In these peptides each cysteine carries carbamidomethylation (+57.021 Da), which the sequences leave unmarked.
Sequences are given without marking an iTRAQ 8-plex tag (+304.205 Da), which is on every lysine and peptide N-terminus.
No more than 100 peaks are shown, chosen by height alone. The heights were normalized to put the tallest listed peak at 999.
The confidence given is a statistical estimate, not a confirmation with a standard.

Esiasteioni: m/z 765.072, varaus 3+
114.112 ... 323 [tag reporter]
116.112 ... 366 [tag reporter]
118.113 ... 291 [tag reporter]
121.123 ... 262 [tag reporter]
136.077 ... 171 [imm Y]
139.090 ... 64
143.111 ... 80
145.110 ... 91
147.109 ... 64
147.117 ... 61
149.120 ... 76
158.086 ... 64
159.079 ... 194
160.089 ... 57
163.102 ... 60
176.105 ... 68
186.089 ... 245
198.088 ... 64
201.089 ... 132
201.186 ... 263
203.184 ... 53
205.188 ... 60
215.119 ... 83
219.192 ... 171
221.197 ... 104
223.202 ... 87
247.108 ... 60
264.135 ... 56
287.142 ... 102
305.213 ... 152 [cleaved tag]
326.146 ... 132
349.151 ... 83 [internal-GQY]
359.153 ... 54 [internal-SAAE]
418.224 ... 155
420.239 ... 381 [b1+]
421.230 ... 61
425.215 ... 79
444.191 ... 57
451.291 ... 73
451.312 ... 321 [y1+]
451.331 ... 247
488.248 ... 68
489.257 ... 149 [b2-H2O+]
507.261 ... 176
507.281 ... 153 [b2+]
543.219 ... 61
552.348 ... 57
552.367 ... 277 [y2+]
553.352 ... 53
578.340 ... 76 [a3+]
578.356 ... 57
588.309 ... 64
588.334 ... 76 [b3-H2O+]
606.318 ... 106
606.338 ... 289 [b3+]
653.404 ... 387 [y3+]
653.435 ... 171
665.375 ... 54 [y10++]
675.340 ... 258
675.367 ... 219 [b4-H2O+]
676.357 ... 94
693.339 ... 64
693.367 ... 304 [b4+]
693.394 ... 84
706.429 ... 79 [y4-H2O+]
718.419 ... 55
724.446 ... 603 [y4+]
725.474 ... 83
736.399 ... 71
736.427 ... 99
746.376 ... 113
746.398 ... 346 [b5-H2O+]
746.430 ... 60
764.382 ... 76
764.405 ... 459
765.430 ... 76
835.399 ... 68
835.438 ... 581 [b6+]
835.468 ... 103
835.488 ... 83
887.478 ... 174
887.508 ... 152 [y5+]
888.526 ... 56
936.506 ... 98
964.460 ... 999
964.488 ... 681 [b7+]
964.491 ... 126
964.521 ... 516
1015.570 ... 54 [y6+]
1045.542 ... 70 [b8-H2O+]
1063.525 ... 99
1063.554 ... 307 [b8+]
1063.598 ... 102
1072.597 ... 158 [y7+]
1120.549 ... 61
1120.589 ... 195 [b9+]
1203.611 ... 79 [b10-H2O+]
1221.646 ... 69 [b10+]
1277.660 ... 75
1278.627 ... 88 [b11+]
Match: DSVSAAEVGTGQYATTK
Confidence: near certain, 99%
Modified residues: only the fixed ones; Monoisotopic mass: 2292.2059 Da; Share of listed intensity explained: 49%; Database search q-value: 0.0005; Species: Felis catus; Neutral mass: 2292.194 Da; Order not shown by the fragments: none

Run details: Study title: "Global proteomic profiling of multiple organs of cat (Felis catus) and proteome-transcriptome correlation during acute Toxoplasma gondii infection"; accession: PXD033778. In terms of species, the sample is from Felis catus. Recorded for this sample: time: 7 days post-infection. Enzymatic digestion was performed using trypsin. These spectra were measured on TripleTOF 5600.